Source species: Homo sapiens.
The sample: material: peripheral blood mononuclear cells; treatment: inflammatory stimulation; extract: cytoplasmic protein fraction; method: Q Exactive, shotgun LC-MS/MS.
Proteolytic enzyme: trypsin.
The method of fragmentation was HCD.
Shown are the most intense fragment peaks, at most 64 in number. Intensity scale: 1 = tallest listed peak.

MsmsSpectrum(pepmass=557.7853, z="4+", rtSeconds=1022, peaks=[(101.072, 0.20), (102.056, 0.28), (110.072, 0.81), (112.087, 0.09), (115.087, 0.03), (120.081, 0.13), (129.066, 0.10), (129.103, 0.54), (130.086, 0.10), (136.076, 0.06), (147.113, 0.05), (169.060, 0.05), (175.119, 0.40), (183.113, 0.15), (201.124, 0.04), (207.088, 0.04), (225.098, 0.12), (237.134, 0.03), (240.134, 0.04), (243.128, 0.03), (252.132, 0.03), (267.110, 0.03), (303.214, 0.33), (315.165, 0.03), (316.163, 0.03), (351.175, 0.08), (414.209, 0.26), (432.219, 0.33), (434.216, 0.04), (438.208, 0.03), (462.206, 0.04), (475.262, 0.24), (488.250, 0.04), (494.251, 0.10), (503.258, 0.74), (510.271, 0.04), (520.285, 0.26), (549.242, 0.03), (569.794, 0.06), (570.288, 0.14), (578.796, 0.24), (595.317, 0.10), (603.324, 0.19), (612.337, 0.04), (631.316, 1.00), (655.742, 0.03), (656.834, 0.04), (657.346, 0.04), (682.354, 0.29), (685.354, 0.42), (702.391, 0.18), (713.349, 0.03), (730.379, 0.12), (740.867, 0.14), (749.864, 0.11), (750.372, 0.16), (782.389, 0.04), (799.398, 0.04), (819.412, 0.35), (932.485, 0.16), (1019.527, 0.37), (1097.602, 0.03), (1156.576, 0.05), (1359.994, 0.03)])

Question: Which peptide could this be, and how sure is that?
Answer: RTSSAQVEGGVHSLHSYEKR
Certainty: almost certain

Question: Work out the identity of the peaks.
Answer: 175.119: y1+; 303.214: y2+; 595.317: y4+; 682.354: y5+; 819.412: y6+; 932.485: y7+; 1019.527: y8+; 510.271: y8++; 1156.576: y9+; 578.796: y9++; 656.834: y11++; 685.354: y12++; 749.864: y13++; 799.398: y14++; 432.219: b4+; 503.258: b5+; 252.132: b5++; 631.316: b6+; 316.163: b6++; 730.379: b7+; 569.794: y9-H2O++; 570.288: y9-NH3++; 740.867: y13-H2O++; 414.209: b4-H2O+; 243.128: b5-H2O++; 713.349: b7-NH3+; 475.262: a5+; 603.324: a6+; 702.391: a7+; 183.113: int. SL-H2O; 201.124: int. SL; 207.088: int. HS-H2O; 225.098: int. HS; 237.134: int. VH; 351.175: int. GGVH; 101.072: immonium Q; 102.056: immonium E; 110.072: immonium H; 112.087: immonium R-NH3; 136.076: immonium Y; 750.372: y13++ 13C

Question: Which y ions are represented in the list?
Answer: y1, y2, y4, y5, y6, y7, y8, y9, y11, y12, y13 and y14.

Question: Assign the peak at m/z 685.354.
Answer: The signal at m/z 685.354 corresponds to y12++, namely the last 12 residues (GGVHSLHSYEKR), charge 2+.

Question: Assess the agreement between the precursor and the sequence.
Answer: Against the calculated m/z of 557.7846, the error is +1.2 ppm.